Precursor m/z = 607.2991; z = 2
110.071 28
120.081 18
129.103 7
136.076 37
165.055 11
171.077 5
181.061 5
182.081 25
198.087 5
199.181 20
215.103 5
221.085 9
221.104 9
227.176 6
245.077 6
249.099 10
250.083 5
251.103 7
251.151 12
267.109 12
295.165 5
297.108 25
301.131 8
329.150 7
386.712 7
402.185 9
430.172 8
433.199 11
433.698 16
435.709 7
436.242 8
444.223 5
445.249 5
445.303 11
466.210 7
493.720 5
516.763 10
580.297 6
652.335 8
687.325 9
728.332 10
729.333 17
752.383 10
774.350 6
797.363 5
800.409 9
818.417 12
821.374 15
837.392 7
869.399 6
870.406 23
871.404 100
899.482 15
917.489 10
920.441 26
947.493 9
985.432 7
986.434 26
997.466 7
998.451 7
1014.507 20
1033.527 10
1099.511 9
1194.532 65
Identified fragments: 110.07 -> imm. H | 120.08 -> imm. F | 136.08 -> imm. Y | 182.08 -> y1 | 249.10 -> b2-18 | 267.11 -> b2 | 297.11 -> y2 | 430.17 -> b3 | 516.76 -> b8(2+) | 687.33 -> b5-18 | 800.41 -> b6-18 | 818.42 -> b6 | 899.48 -> b7-18 | 917.49 -> b7 | 947.49 -> y7 | 1014.51 -> b8-18
Proposed sequence: EHYKFIVDY
Certainty: 99%
Modified residues: none | Formula: C59H80N12O16 | Matched intensity: 30% | Bonds covered: 5 of 8 | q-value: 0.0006 | Organism: Homo sapiens | Measured neutral mass: 1212.584 Da | Order taken from the database: E1-H2, K4-I6

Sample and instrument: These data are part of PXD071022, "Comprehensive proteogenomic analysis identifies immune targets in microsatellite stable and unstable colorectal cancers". The sample comes from Homo sapiens. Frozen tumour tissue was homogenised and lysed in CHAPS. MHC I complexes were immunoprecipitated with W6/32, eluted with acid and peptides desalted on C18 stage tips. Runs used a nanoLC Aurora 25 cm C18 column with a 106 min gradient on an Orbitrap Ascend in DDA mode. Recorded for this sample: material: primary tumor tissue (colon); clinical group: colorectal adenocarcinoma; extract: HLA class I peptides (W6/32 immunoprecipitation). The workflow contained no protease digestion step. The spectra were recorded on Orbitrap Ascend.